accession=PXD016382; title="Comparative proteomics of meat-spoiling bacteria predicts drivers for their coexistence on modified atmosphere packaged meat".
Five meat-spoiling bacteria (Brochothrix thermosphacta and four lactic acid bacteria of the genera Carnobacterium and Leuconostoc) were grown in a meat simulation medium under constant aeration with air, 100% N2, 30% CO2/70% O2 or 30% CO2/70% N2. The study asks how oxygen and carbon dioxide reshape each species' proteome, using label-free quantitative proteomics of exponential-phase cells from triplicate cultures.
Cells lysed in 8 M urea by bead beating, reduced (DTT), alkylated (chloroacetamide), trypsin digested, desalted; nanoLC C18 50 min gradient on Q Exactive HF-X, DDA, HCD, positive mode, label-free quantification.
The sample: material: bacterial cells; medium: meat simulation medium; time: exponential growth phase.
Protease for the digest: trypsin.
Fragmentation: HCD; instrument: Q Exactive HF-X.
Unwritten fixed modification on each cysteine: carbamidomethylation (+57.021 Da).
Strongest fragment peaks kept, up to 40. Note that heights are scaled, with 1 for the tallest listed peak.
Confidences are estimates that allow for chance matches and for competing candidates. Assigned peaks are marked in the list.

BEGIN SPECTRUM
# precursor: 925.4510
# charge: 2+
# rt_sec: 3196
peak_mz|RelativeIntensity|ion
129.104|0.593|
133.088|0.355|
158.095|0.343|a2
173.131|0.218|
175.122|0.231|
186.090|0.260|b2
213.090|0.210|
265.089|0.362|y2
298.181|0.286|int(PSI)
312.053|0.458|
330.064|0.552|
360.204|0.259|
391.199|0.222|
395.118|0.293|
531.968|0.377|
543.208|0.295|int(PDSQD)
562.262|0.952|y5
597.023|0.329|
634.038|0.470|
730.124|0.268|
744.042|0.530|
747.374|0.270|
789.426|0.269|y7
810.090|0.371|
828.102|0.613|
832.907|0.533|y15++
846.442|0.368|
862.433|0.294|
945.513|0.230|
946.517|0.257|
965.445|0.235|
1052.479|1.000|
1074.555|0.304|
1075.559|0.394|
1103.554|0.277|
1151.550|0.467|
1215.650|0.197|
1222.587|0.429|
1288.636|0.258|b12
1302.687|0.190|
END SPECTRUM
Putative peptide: NAPDSQDGYIKVPSIMD [0.90]
Taxon: Brochothrix thermosphacta | Neutral mass: 1848.887 Da
Likely co-fragmented peptide: SLDEGQAVSFDVEDGQR, 2+, precursor 926.43. Ions: y1 175.122, y3 360.204, y8 965.445, y9 1052.479, y10 1151.550, y11 1222.587